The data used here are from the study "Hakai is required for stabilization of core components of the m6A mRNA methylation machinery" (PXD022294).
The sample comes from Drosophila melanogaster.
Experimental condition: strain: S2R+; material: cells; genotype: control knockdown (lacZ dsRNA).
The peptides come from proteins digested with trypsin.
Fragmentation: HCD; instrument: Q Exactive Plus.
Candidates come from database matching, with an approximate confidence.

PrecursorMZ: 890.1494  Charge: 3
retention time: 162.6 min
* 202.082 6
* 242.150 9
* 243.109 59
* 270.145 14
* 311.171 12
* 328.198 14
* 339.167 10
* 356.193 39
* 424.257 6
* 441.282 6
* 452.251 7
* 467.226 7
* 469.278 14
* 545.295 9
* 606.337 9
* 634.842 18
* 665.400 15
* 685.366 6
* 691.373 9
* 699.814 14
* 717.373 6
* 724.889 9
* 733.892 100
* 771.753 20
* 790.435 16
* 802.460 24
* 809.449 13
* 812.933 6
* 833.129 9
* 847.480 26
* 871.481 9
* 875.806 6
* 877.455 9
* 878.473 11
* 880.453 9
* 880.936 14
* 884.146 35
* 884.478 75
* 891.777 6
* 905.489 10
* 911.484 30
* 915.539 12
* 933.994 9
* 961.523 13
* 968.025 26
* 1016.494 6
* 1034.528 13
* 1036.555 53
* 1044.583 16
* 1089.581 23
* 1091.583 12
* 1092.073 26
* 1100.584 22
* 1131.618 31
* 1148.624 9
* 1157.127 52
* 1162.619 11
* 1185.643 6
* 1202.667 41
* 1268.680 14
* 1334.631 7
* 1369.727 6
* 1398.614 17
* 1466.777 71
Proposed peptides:
1) GNAILQHLNQIPTHSELHTYLIR 0.99
Modified residues: none
Elemental formula: C119H190N36O34
Backbone bonds with an ion: 17 of 22
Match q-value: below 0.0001
Species: Drosophila melanogaster
Measured neutral mass: 2667.426 Da
Stretches of unproven order: G1-N2, T19-R23
Peak assignments:
* 202.082 6 [unassigned]
* 242.150 9 [internal LQ]
* 243.109 59 [b3]
* 270.145 14 [unassigned]
* 311.171 12 [unassigned]
* 328.198 14 [a4]
* 339.167 10 [b4-NH3]
* 356.193 39 [b4]
* 424.257 6 [unassigned]
* 441.282 6 [a5]
* 452.251 7 [b5-NH3]
* 467.226 7 [internal HSEL]
* 469.278 14 [b5]
* 545.295 9 [b10²⁺]
* 606.337 9 [unassigned]
* 634.842 18 [y10²⁺]
* 665.400 15 [y5]
* 685.366 6 [y11²⁺]
* 691.373 9 [unassigned]
* 699.814 14 [unassigned]
* 717.373 6 [b7-NH3]
* 724.889 9 [y12-H2O²⁺]
* 733.892 100 [y12²⁺]
* 771.753 20 [unassigned]
* 790.435 16 [y13²⁺]
* 802.460 24 [y6]
* 809.449 13 [y20³⁺]
* 812.933 6 [b15²⁺]
* 833.129 9 [y21³⁺]
* 847.480 26 [b8]
* 871.481 9 [unassigned]
* 875.806 6 [unassigned]
* 877.455 9 [b16²⁺]
* 878.473 11 [unassigned]
* 880.453 9 [unassigned]
* 880.936 14 [unassigned]
* 884.146 35 [p-H2O³⁺]
* 884.478 75 [p-NH3³⁺]
* 891.777 6 [unassigned]
* 905.489 10 [unassigned]
* 911.484 30 [y15²⁺]
* 915.539 12 [y7]
* 933.994 9 [b17²⁺]
* 961.523 13 [b9]
* 968.025 26 [y16²⁺]
* 1016.494 6 [unassigned]
* 1034.528 13 [unassigned]
* 1036.555 53 [y17²⁺]
* 1044.583 16 [y8]
* 1089.581 23 [b10]
* 1091.583 12 [y18-H2O²⁺]
* 1092.073 26 [y18-NH3²⁺]
* 1100.584 22 [y18²⁺]
* 1131.618 31 [y9]
* 1148.624 9 [y19-NH3²⁺]
* 1157.127 52 [y19²⁺]
* 1162.619 11 [unassigned]
* 1185.643 6 [b11-NH3]
* 1202.667 41 [b11]
* 1268.680 14 [y10]
* 1334.631 7 [unassigned]
* 1369.727 6 [y11]
* 1398.614 17 [unassigned]
* 1466.777 71 [y12]